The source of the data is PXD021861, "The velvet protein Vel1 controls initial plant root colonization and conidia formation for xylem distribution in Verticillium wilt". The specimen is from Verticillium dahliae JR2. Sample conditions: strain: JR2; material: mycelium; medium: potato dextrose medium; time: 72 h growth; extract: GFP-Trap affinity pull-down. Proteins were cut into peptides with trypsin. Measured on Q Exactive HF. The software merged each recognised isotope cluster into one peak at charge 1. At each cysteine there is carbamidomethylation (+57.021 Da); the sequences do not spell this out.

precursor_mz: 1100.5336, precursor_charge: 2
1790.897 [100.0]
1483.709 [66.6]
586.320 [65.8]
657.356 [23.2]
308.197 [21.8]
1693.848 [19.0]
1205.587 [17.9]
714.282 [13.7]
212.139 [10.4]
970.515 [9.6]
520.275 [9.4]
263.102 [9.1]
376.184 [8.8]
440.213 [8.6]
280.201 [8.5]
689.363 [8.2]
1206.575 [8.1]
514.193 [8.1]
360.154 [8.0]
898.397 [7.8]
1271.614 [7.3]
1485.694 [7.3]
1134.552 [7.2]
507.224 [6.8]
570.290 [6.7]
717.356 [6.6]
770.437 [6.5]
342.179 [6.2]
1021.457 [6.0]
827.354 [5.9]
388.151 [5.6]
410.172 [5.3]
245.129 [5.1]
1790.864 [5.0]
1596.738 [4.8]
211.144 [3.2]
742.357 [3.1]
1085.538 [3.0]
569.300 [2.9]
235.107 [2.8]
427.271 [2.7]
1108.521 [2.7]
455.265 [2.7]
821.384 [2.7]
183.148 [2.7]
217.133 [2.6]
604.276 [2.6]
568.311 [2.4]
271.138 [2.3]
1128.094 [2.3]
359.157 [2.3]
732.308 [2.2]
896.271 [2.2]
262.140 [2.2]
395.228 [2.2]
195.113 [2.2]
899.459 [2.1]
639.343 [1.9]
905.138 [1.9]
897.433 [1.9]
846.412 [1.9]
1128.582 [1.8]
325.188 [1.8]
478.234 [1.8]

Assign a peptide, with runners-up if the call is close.
FDFPPLPDWDAEIAPLNDK, 0.99

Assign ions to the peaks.
183.148 is int PL-CO; 195.113 is int PP; 211.144 is int PL; 217.133 is int FP-CO; 235.107 is a2; 245.129 is int FP; 262.140 is y2; 263.102 is b2; 308.197 is int PPL; 325.188 is int PLN; 342.179 is int FPP; 359.157 is y3-NH3; 360.154 is int DFP; 376.184 is y3; 410.172 is b3; 440.213 is int PLND; 455.265 is int FPPL; 507.224 is b4; 514.193 is int PDWD; 520.275 is int PPLPD; 568.311 is y5-H2O; 586.320 is y5; 604.276 is b5; 639.343 is y6-H2O; 657.356 is y6; 689.363 is a6; 717.356 is b6; 742.357 is y13²⁺; 770.437 is y7; 970.515 is y9; 1085.538 is y10; 1483.709 is y13; 1596.738 is b14-H2O; 1693.848 is y15; 1790.897 is y16

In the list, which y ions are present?
y2, y3, y5, y6, y7, y9, y10, y13, y15 and y16.